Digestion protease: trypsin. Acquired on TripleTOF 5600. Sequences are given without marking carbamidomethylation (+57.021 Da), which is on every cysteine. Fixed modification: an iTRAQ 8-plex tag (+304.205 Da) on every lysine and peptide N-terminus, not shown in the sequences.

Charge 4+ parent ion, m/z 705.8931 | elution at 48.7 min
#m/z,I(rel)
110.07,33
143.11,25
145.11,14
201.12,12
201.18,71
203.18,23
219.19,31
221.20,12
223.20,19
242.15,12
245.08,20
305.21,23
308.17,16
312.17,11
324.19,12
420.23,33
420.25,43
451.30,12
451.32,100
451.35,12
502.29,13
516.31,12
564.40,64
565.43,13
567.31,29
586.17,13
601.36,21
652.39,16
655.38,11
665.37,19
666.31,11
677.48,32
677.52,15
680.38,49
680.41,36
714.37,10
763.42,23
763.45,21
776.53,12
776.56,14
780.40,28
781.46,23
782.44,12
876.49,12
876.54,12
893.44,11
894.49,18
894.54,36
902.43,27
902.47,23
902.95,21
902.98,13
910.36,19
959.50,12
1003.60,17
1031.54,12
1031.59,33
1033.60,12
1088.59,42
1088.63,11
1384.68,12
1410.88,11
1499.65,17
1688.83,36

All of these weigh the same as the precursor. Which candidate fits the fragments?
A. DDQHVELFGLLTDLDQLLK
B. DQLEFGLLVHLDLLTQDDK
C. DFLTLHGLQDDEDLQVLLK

C, that is, DFLTLHGLQDDEDLQVLLK.

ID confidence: 99%
Annotated peaks:
- 451.32: y1
- 564.40: y2
- 680.38: b3
- 420.25: b1
- 1088.59: b7
- 1688.83: b12
- 894.54: b5
- 110.07: H immonium
- 1031.59: b6
- 677.48: y3
- 567.31: b2
- 780.40: b11^2+
- 902.43: b13^2+
- 763.42: b4-H2O
- 601.36: b8^2+
- 665.37: b9^2+
- 652.39: a3
- 776.56: y4
- 242.15: int(LQ)
- 893.44: b13-H2O^2+
- 714.37: b10-NH3^2+